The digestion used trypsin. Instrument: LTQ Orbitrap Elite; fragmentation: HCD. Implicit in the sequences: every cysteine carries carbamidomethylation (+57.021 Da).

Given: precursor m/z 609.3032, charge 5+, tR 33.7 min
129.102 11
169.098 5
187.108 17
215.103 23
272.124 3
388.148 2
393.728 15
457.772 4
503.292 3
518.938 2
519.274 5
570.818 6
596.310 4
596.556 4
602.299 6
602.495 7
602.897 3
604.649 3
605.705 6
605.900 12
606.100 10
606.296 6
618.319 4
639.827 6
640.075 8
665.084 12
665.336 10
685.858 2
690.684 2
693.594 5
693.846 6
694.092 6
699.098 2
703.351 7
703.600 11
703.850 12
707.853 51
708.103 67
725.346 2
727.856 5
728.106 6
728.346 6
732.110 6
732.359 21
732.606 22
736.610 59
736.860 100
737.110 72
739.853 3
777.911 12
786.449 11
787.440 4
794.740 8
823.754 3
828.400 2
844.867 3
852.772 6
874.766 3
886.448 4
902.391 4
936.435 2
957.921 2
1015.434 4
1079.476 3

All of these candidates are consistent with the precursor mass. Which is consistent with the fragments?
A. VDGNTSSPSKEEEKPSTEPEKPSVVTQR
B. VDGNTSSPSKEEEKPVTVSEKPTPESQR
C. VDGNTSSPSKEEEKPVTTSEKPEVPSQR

Candidate A.

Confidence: 99%
Assignments: 187.11 -> a2, 215.10 -> b2, 272.12 -> b3, 393.73 -> y7^2, 457.77 -> y8^2, 503.29 -> y4, 518.94 -> y14^3, 570.82 -> y10^2, 604.65 -> y16^3, 605.71 -> precursor-H2O^5, 605.90 -> precursor-NH3^5, 606.10 -> precursor-NH3^5 M+1, 606.30 -> precursor-NH3^5 M+2, 685.86 -> y12^2, 690.68 -> y18^3, 777.91 -> y14^2, 786.45 -> y7, 794.74 -> y21^3, 823.75 -> y22^3, 852.77 -> y23^3, 886.45 -> y24^3